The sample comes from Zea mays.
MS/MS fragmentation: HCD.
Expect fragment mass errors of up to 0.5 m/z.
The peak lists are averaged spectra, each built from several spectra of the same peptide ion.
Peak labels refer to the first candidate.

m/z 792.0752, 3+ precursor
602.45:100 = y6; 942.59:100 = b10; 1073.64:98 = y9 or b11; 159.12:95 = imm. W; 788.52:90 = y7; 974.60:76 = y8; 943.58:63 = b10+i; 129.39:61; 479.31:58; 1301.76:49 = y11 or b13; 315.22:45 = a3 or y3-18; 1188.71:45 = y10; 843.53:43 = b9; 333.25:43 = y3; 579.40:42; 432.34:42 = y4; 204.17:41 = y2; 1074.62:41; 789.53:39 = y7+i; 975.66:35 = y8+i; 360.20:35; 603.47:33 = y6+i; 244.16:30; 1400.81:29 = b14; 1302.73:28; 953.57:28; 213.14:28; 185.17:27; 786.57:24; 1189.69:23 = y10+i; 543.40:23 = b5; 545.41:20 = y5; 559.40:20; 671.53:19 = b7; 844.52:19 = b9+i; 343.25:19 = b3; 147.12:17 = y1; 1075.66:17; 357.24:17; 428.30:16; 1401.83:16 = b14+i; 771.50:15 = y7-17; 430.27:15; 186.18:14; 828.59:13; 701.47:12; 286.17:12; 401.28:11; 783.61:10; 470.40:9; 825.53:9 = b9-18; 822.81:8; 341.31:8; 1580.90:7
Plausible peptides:
1) KLTEAGADGVMIDVWWGLVEGK (prob. 99%)
Modified residues: none; Chemical formula: C108H168N26O32S; Calculated mass: 2373.2039 Da; Protein match: Beta-amylase (BMY1, P55005); Position in protein: 39-60; Protein's organism: Zea mays; Stretches of unproven order: K1-T3, E4-A5, G6-A7, D8-G9, M11-I12, D13-V14